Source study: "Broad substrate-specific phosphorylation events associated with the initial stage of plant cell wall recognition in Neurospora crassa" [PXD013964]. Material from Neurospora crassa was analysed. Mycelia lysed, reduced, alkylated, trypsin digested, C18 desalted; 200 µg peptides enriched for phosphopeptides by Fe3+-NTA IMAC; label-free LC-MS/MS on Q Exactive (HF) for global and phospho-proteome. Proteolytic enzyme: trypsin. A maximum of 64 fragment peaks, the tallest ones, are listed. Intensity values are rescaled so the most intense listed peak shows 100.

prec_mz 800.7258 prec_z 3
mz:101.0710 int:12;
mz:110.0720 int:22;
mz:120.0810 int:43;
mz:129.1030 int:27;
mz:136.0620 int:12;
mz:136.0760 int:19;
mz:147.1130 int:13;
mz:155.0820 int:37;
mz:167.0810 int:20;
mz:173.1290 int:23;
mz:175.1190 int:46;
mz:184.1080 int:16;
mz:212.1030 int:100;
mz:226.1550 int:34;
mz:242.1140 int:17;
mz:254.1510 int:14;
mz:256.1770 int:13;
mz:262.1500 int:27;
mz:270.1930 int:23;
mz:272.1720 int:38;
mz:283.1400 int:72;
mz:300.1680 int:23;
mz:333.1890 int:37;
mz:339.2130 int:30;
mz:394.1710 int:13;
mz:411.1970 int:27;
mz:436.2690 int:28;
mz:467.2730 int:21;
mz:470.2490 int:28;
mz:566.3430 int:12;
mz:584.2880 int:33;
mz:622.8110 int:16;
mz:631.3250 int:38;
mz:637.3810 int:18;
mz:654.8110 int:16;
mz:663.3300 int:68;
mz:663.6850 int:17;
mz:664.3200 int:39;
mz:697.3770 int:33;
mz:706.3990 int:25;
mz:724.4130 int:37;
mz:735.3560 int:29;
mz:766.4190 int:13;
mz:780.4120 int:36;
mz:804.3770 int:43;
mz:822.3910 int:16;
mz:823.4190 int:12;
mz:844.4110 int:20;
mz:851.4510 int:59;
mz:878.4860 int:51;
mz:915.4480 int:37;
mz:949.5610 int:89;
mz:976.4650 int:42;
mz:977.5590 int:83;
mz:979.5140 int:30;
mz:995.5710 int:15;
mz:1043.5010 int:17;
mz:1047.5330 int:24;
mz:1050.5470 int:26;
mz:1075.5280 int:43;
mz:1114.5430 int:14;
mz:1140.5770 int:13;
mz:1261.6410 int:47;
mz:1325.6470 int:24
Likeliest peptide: RLS(ph)QVASPGVPNAQAM(ox)LNHASR [99%]
Chemical formula: C96H163N34O34PS
Mass error: +1.1 ppm
Backbone bonds with an ion: 16 of 21
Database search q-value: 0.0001
From protein: Transcriptional activator HAP2 (NCU03033, Q7SGY4)
Precursor neutral mass: 2399.156 Da
Residues the ladder does not order: R1-L2, S3-V5, P8-G9, P11-N12
Assigned peaks: imm Q (101.07); imm H (110.07); int PG (155.08); y1 (175.12); int PN-CO (184.11); int PN (212.10); int SPG (242.11); int PGV (254.15); y2 (262.15); b2 (270.19); int PNA (283.14); y3 (333.19); b3-H3PO4 (339.21); int PNAQ (411.20); b4-H3PO4 (467.27); y4 (470.25); b5-H3PO4 (566.34); y5 (584.29); y12-CH4SO 2+ (631.33); b6-H3PO4 (637.38); y12-NH3 2+ (654.81); y12 2+ (663.33); b5 (664.32); y6 (697.38); b7-H3PO4 (724.41); b6 (735.36); y7-CH4SO (780.41); b7-H2O (804.38); b7 (822.39); y7 (844.41); y8-CH4SO (851.45); b9-H3PO4 (878.49); y8 (915.45); b9 (976.47); b10-H3PO4 (977.56); y9-CH4SO (979.51); y9 (1043.50); a10 (1047.53); y10-CH4SO (1050.55); b10 (1075.53); y10 (1114.54); y12-CH4SO (1261.64); y12 (1325.65)